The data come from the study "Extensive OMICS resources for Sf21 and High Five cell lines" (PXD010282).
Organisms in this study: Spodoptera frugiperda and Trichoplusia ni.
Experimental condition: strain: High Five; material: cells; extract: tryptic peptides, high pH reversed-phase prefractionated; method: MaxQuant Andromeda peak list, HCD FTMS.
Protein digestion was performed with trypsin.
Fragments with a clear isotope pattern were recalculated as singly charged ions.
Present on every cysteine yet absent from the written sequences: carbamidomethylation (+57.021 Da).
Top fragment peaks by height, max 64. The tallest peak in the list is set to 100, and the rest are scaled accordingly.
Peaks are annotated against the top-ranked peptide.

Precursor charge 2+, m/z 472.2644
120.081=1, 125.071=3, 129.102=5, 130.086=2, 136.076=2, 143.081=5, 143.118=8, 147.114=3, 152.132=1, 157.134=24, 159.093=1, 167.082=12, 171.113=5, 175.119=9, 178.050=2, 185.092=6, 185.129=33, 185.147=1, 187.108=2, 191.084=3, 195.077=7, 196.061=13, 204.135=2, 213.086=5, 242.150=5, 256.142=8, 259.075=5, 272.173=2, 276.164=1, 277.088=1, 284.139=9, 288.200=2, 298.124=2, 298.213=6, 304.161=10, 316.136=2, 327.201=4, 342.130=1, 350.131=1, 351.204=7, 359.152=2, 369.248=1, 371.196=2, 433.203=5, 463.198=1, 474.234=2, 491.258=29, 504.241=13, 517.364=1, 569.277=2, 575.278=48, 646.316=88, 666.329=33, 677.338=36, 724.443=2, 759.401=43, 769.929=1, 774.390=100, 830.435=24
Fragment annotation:
y6	646.316
y5	575.278
y7	759.401
b2	185.129
y8	830.435
a2	157.134
y4	504.241
y2	304.161
y1	175.119
b3	298.213
int AA	143.081
y3	433.203
int AIAA	327.201
y7-H2O++	371.196
b4	369.248
Top hit: LAIAAAEER
Chance of being right: 99%
Monoisotopic mass: 942.5134 Da; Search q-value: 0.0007; Residues the ladder does not order: none